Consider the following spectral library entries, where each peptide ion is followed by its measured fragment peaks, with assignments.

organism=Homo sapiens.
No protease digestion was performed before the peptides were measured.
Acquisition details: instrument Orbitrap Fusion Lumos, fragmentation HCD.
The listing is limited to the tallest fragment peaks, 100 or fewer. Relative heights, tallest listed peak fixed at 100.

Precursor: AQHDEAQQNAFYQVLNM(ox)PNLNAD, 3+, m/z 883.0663
* 120.081: 44 [imm F]
* 129.102: 10
* 134.045: 14 [y1+]
* 136.076: 35 [imm Y]
* 152.056: 8
* 155.082: 10
* 158.092: 19 [int NA-CO]
* 167.082: 7
* 171.076: 12
* 178.214: 9
* 186.087: 28 [int NA]
* 200.103: 9 [b2+]
* 205.082: 23 [y2+]
* 212.103: 46 [int PN]
* 228.135: 31 [int QV]
* 243.109: 12 [int QN]
* 262.086: 16 [int NM(ox)]
* 283.144: 16 [int FY-CO]
* 292.129: 33 [int YQ]
* 302.097: 8 [y3-NH3+]
* 311.138: 8 [int FY]
* 319.124: 15 [y3+]
* 325.186: 23 [int PNL]
* 333.155: 8 [int NAF]
* 354.142: 8
* 375.170: 14 [int LNM(ox)]
* 390.667: 8 [b7++]
* 391.198: 10 [int YQV]
* 397.170: 22
* 413.213: 7 [int NLNA]
* 422.205: 10
* 425.276: 8
* 432.209: 7 [y4+]
* 438.235: 8
* 439.198: 12 [int FYQ]
* 439.230: 30 [int PNLN]
* 446.183: 8 [b8-NH3++]
* 452.189: 14 [b4+]
* 454.192: 9
* 454.696: 14 [b8++]
* 470.204: 7
* 474.239: 13 [int VLNM(ox)]
* 493.243: 7
* 503.203: 29 [b9-NH3++]
* 510.268: 33 [int PNLNA]
* 511.718: 30 [b9++]
* 525.229: 14
* 529.716: 9
* 533.239: 12
* 538.725: 20 [b10-NH3++]
* 547.237: 100 [b10++]
* 569.238: 10
* 581.231: 29 [b5+]
* 586.266: 26
* 598.262: 18
* 602.301: 9
* 606.773: 7
* 609.252: 10
* 611.776: 7
* 612.260: 7 [b11-NH3++]
* 620.767: 22 [b11++]
* 624.278: 10
* 625.293: 11 [y6-H2O+]
* 626.278: 46 [y6-NH3+]
* 643.306: 67 [y6+]
* 652.269: 35 [b6+]
* 669.296: 8
* 682.324: 10
* 693.794: 9 [b12-NH3++]
* 699.351: 9
* 702.302: 18 [b12++]
* 757.822: 12 [b13-NH3++]
* 763.308: 9
* 765.364: 10
* 766.329: 10 [b13++]
* 771.347: 13
* 773.319: 9 [y7-NH3+]
* 780.327: 51 [b7+]
* 790.338: 10 [y7+]
* 815.869: 9 [b14++]
* 848.363: 8
* 855.401: 14
* 856.655: 8
* 864.715: 10
* 865.389: 19
* 894.378: 8
* 906.424: 7
* 908.385: 37 [b8+]
* 912.442: 12
* 994.440: 9 [b17-NH3++]
* 1002.949: 10 [b17++]
* 1005.404: 9 [b9-NH3+]
* 1022.423: 28 [b9+]
* 1076.448: 15 [b10-NH3+]
* 1093.464: 89 [b10+]
* 1212.540: 11 [a11+]
* 1223.516: 10 [b11-NH3+]
* 1240.533: 63 [b11+]
* 1403.594: 27 [b12+]
* 1630.723: 8 [b14+]
Reliability: 99%

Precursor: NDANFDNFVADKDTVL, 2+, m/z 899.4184
* 120.080: 26 [imm F]
* 129.102: 35
* 171.076: 10
* 173.128: 10
* 178.218: 20
* 184.072: 9
* 197.128: 10
* 199.144: 20
* 201.123: 10
* 202.082: 24 [a2+]
* 226.118: 10
* 228.134: 19
* 230.077: 100 [b2+]
* 231.170: 14 [y2+]
* 234.123: 9
* 244.129: 15
* 262.119: 17
* 283.103: 17 [b3-H2O+]
* 284.088: 19 [b3-NH3+]
* 284.197: 12
* 297.155: 19
* 298.139: 13
* 298.212: 14
* 299.170: 17
* 301.114: 78 [b3+]
* 313.186: 22
* 327.166: 14
* 327.203: 14
* 328.222: 27
* 339.202: 21
* 341.183: 14
* 369.249: 10
* 370.137: 10
* 377.146: 23 [int NFD]
* 383.266: 11
* 395.192: 11
* 396.224: 30
* 398.128: 10 [b4-NH3+]
* 398.241: 40
* 410.240: 19
* 415.159: 36 [b4+]
* 415.255: 13
* 426.237: 13
* 426.272: 21
* 430.193: 20 [int ADKD]
* 438.272: 13
* 442.194: 14
* 444.247: 13 [int KDTV]
* 458.259: 15
* 469.314: 14
* 481.314: 13
* 483.329: 10
* 494.259: 12
* 494.298: 9
* 497.308: 90
* 509.309: 38
* 511.323: 36
* 513.228: 17
* 517.204: 10
* 531.241: 18
* 562.225: 29 [b5+]
* 566.331: 18
* 572.303: 12
* 575.342: 16 [y5+]
* 584.342: 13
* 610.394: 30
* 612.298: 12
* 622.392: 14
* 623.286: 11
* 630.309: 39
* 637.367: 39
* 638.253: 10
* 638.359: 17
* 677.252: 11 [b6+]
* 679.419: 10
* 690.367: 21 [y6+]
* 697.422: 13
* 710.370: 22
* 729.377: 20
* 751.437: 21
* 752.914: 27
* 757.244: 12
* 761.409: 45 [y7+]
* 766.914: 55
* 787.401: 16
* 789.223: 11
* 860.472: 22 [y8+]
* 890.240: 9
* 904.316: 14
* 906.432: 9
* 921.339: 13 [b8-NH3+]
* 990.477: 19
* 1020.410: 11 [b9-NH3+]
* 1089.538: 11
* 1105.512: 11
* 1121.587: 15 [y10+]
* 1236.614: 25 [y11+]
* 1252.584: 12
* 1383.684: 14 [y12+]
* 1467.627: 11
Reliability: 99%

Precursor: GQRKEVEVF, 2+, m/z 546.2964
* 120.081: 10 [imm F]
* 129.066: 1
* 129.102: 9
* 136.076: 4
* 147.113: 2
* 166.086: 28 [y1+]
* 169.061: 2 [b2-NH3+]
* 182.081: 2
* 183.113: 5
* 186.087: 5 [b2+]
* 195.113: 1
* 201.123: 13 [int EV-CO]
* 211.108: 3 [int EV-H2O]
* 229.118: 15 [int EV]
* 265.155: 24 [y2+]
* 291.161: 2 [b5-H2O++]
* 300.167: 5 [b5++]
* 310.175: 3
* 326.698: 2
* 327.190: 2
* 330.177: 2
* 335.703: 15
* 340.696: 3 [b6-H2O++]
* 341.186: 2 [b6-NH3++]
* 342.188: 5 [b3+]
* 349.701: 20 [b6++]
* 355.682: 6
* 359.215: 2
* 368.709: 2
* 373.702: 1
* 376.187: 1 [y3-H2O+]
* 376.725: 3
* 382.215: 2
* 382.705: 6
* 385.237: 9
* 391.219: 15
* 394.198: 1 [y3+]
* 396.211: 1
* 396.704: 4
* 399.235: 10
* 400.225: 17
* 405.217: 19 [b7-H2O++]
* 406.211: 2
* 414.222: 51 [b7++]
* 423.232: 1
* 427.248: 2
* 432.240: 4
* 440.754: 15
* 441.248: 12
* 446.238: 2
* 449.759: 100
* 454.751: 9 [b8-H2O++]
* 463.756: 89 [b8++]
* 464.218: 2
* 465.246: 2
* 470.283: 6 [b4+]
* 472.762: 7
* 487.755: 3
* 490.241: 6
* 513.829: 3
* 515.298: 3
* 523.294: 5
* 528.780: 1
* 530.235: 1
* 537.292: 8 [parent-H2O++]
* 537.610: 2
* 537.944: 2
* 538.286: 1
* 542.290: 2
* 542.623: 2
* 571.332: 2 [a5+]
* 581.317: 4 [b5-H2O+]
* 599.327: 22 [b5+]
* 616.353: 2
* 642.362: 3
* 659.348: 11
* 670.402: 7 [a6+]
* 680.383: 2 [b6-H2O+]
* 681.377: 3
* 683.353: 1
* 698.395: 37 [b6+]
* 710.360: 8
* 728.368: 3
* 741.428: 7
* 753.379: 2
* 783.441: 3
* 797.462: 2
* 799.441: 9 [a7+]
* 809.427: 7 [b7-H2O+]
* 810.420: 6
* 811.412: 2
* 819.464: 1
* 827.437: 84 [b7+]
* 863.437: 2
* 882.419: 2
* 898.511: 6 [a8+]
* 906.511: 2 [y7+]
* 926.506: 19 [b8+]
* 946.502: 1
* 974.503: 2
Reliability: 99%